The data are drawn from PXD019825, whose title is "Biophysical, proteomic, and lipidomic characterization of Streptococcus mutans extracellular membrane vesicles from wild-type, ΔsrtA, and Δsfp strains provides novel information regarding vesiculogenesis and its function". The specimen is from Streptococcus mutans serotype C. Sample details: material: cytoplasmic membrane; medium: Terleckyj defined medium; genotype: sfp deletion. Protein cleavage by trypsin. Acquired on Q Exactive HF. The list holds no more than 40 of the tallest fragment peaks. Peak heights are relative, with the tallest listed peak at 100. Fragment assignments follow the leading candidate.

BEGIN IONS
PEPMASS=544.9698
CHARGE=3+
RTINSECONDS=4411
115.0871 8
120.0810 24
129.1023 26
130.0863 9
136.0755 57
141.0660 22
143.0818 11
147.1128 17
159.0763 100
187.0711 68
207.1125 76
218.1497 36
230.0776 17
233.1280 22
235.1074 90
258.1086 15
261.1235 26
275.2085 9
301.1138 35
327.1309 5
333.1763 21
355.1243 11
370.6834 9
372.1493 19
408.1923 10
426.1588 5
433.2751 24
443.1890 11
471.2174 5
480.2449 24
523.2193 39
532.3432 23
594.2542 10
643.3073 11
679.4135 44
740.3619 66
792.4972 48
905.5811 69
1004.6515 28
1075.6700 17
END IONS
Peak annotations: 115.0871: int. AA-CO, 120.0810: F immonium, 129.1023: y1-H2O, 130.0863: y1-NH3, 143.0818: int. AA, 147.1128: y1, 159.0763: a2, 187.0711: b2, 230.0776: int. ND, 258.1086: b3, 275.2085: y2, 301.1138: int. AND, 372.1493: int. AAND, 426.1588: b5-NH3, 433.2751: y4, 443.1890: b5, 532.3432: y5, 679.4135: y6, 792.4972: y7, 905.5811: y8, 1004.6515: y9
Plausible peptides:
1. DAAANDAVILFVGTKK (0.99)
Chemical formula: C73H121N19O23 | Theoretical neutral mass: 1631.8883 Da | Precursor error: -0.4 ppm | Bond coverage: 11 of 15 | Residues whose order the peaks leave open: D1-A2, A4-N5, D6-A7, G13-T14